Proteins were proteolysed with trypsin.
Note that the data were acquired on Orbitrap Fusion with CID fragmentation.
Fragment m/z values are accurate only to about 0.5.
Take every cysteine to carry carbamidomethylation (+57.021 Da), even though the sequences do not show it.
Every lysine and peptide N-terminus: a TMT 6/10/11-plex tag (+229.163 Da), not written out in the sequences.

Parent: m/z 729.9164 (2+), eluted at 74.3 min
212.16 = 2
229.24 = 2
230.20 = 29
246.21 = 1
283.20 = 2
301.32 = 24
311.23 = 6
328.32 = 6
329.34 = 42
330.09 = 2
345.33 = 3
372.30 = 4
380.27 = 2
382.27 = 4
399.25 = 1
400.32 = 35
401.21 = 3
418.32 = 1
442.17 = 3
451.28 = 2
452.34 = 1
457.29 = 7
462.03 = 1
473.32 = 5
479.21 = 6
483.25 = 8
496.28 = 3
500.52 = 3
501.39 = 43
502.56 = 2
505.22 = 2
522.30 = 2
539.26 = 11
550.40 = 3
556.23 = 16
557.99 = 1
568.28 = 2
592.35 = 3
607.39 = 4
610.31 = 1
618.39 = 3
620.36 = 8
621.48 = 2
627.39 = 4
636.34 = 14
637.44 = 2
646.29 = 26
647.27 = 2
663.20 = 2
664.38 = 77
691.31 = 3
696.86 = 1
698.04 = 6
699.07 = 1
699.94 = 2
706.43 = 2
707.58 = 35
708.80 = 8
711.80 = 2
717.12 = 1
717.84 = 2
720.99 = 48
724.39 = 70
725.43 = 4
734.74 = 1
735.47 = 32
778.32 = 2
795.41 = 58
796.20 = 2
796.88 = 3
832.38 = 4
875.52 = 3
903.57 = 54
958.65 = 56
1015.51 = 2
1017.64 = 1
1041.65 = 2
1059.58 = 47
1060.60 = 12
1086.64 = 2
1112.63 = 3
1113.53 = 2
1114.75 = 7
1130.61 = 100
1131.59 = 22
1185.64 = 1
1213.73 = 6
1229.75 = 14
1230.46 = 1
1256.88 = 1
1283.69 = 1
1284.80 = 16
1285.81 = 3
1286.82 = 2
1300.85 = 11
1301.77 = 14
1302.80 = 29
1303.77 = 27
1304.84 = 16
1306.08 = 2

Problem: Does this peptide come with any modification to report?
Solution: No modification to report.

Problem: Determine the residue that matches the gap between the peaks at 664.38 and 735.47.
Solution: The match is alanine (A): gap 71.09, residue mass 71.04.

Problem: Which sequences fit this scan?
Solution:
* VATYAPAPNVAR (firm, 99%)

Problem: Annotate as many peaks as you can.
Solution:
246.21	y(2)
345.33	y(3)
556.23	y(5)
627.39	y(6)
724.39	y(7)
795.41	y(8)
958.65	y(9)
1059.58	y(10)
1130.61	y(11)
329.34	b(1)
400.32	b(2)
501.39	b(3)
664.38	b(4)
735.47	b(5)
832.38	b(6)
903.57	b(7)
1114.75	b(9)
1213.73	b(10)
1284.80	b(11)
229.24	y(2)-NH3
328.32	y(3)-NH3
539.26	y(5)-NH3
706.43	y(7)-H2O
1041.65	y(10)-H2O
1112.63	y(11)-H2O
382.27	b(2)-H2O
646.29	b(4)-H2O
301.32	a(1)
372.30	a(2)
473.32	a(3)
636.34	a(4)
875.52	a(7)
1086.64	a(9)
720.99	prec-H2O++
401.21	b(2) iso1
502.56	b(3) iso1
647.27	b(4)-H2O iso1
725.43	y(7) iso1
1060.60	y(10) iso1
1113.53	y(11)-H2O iso1
1131.59	y(11) iso1
1285.81	b(11) iso1

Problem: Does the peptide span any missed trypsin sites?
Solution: No missed cleavages.

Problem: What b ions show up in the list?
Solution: b1, b2, b3, b4, b5, b6, b7, b9, b10 and b11.

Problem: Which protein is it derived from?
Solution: 66 kDa stress protein (PAPYR_7078, A0ABQ8UDW7), residues 5 to 16.